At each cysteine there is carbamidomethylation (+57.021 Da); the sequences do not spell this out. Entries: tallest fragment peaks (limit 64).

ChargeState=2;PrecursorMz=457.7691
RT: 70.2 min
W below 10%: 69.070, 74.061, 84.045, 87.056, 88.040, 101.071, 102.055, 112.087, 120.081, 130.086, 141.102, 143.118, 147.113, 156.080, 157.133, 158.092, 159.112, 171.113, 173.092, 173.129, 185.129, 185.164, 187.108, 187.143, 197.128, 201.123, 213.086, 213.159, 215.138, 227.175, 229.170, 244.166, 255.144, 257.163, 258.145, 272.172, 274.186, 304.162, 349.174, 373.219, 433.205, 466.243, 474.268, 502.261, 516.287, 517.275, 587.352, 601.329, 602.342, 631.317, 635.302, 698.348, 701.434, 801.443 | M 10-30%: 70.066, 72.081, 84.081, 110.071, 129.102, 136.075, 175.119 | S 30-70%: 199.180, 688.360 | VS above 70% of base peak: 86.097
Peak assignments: 175.119 = y1 +R | 272.172 = y2 +P | 373.219 = y3 +T | 502.261 = y4 +E | 601.329 = y5 +V | 688.360 = y6 +S | 801.443 = y7 +L | 227.175 = b2 +LL | 158.092 = y1-NH3 | 255.144 = y2-NH3 | 199.180 = a2 | 159.112 = SV-CO internal | 173.129 = LS-CO internal | 187.108 = SV internal | 201.123 = LS internal | 70.066 = P immonium | 72.081 = V immonium | 74.061 = T immonium | 84.045 = E-H2O immonium | 86.097 = L/I immonium | 102.055 = E immonium | 112.087 = R-NH3 immonium
Candidate: LLSVETPR (99%)
PTMs: none; Monoisotopic mass: 913.5233 Da; Precursor error: +0.4 ppm; Bond coverage: 7 of 7; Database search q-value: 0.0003; From protein: Death-associated protein kinase 1 (Dapk1, Q80YE7); Observed mass: 913.524 Da

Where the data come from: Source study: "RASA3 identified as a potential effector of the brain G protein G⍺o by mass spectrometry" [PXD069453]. Source organism: Mus musculus. Conditions of this sample: material: whole brain lysate immunoprecipitate; treatment: anti-Gαo IP, GDP; dose: 100 µM nucleotide; extract: gel plug in-gel tryptic digest. Proteins were proteolysed with trypsin. Note that the instrument was Q Exactive Plus.